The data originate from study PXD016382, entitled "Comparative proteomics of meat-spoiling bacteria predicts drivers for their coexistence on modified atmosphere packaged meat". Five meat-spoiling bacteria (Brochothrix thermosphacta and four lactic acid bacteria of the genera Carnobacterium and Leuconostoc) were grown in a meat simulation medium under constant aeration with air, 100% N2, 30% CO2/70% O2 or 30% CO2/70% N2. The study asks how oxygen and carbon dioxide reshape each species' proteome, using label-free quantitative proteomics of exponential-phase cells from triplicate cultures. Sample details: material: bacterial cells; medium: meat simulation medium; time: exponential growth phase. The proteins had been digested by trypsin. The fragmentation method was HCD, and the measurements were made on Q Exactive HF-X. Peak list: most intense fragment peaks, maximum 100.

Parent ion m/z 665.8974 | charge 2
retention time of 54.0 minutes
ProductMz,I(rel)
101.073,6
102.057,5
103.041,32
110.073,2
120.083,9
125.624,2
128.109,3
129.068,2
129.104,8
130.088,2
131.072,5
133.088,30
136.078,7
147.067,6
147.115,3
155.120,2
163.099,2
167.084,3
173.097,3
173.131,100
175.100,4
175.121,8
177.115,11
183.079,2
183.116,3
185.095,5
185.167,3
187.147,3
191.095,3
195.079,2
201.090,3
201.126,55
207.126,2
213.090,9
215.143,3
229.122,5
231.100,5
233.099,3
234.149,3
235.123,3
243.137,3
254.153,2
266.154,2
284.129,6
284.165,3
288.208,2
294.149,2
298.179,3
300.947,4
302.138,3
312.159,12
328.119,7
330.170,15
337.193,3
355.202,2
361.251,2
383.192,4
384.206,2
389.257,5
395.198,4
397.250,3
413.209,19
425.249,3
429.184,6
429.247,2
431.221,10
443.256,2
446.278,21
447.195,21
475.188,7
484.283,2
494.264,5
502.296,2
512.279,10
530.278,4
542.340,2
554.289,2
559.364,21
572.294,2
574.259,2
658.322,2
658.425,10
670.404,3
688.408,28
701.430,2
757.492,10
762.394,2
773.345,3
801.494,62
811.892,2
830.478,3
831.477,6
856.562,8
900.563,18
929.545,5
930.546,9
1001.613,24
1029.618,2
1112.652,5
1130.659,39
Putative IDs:
* TVETVIEIGTLR: 90%
Mods: none
Monoisotopic mass: 1329.7504 Da
Error: +22.4 ppm
Intensity explained: 59%
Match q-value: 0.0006
From protein: DNA-binding response regulator (phoP, A0A1D2KWI1)
Protein positions: 132-143
Precursor neutral mass: 1329.780 Da
Order taken from the database: T1-V2
Fragment ions: y1 (175.121); y2 (288.208); y3 (389.257); y4 (446.278); y5 (559.364); y6 (688.408); y7 (801.494); y8 (900.563); y9 (1001.613); y10 (1130.659); b2 (201.126); b3 (330.170); b4 (431.221); y4-NH3 (429.247); y5-NH3 (542.340); y6-H2O (670.404); y10-H2O (1112.652); b2-H2O (183.116); b3-H2O (312.159); b4-H2O (413.209); b5-H2O (512.279); a2 (173.131); TL-CO internal (187.147); ET-H2O internal (213.090); TL internal (215.143); VE internal (229.122); ET internal (231.100); IE internal (243.137); ETVI internal (443.256); E immonium (102.057)
Likely also present: EATVVELNDLVK [z=2] - y1 (147.115); b2 (201.090); b3 (302.138); y6 (701.430); y7 (830.478); y8 (929.545)